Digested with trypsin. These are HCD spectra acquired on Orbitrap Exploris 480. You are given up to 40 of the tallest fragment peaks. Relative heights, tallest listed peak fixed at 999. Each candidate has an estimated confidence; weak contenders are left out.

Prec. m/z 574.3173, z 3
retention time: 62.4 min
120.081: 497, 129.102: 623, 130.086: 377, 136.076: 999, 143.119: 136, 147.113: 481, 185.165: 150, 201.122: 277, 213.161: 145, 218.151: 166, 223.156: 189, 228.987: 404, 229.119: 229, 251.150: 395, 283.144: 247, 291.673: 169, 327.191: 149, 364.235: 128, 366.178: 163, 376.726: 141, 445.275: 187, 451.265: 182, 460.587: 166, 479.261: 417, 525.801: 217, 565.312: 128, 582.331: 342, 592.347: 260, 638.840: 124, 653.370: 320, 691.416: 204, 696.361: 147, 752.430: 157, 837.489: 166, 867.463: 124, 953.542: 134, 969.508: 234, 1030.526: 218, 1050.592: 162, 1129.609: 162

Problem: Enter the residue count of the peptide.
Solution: The peptide is 15 residues long.

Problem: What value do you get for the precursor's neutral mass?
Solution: The expression (m/z − 1.00728) × 3 evaluates to 1719.930 Da.

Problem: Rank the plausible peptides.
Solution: LDLHIVYDVAHNIAK
Probability correct: 99%

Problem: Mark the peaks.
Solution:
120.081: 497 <?>, 129.102: 623 <y1-H2O>, 130.086: 377 <y1-NH3>, 136.076: 999 <Imm-Y>, 143.119: 136 <?>, 147.113: 481 <y1>, 185.165: 150 <internal IV-CO>, 201.122: 277 <a2>, 213.161: 145 <internal IV>, 218.151: 166 <y2>, 223.156: 189 <internal LH-CO>, 228.987: 404 <?>, 229.119: 229 <b2>, 251.150: 395 <internal LH>, 283.144: 247 <?>, 291.673: 169 <y5++>, 327.191: 149 <y6++>, 364.235: 128 <internal LHI>, 366.178: 163 <internal DLH>, 376.726: 141 <y7++>, 445.275: 187 <y4>, 451.265: 182 <a4>, 460.587: 166 <y12+++>, 479.261: 417 <b4>, 525.801: 217 <?>, 565.312: 128 <y10++>, 582.331: 342 <y5>, 592.347: 260 <b5>, 638.840: 124 <b11++>, 653.370: 320 <y6>, 691.416: 204 <b6>, 696.361: 147 <?>, 752.430: 157 <?>, 837.489: 166 <?>, 867.463: 124 <y8>, 953.542: 134 <?>, 969.508: 234 <b8>, 1030.526: 218 <y9>, 1050.592: 162 <?>, 1129.609: 162 <y10>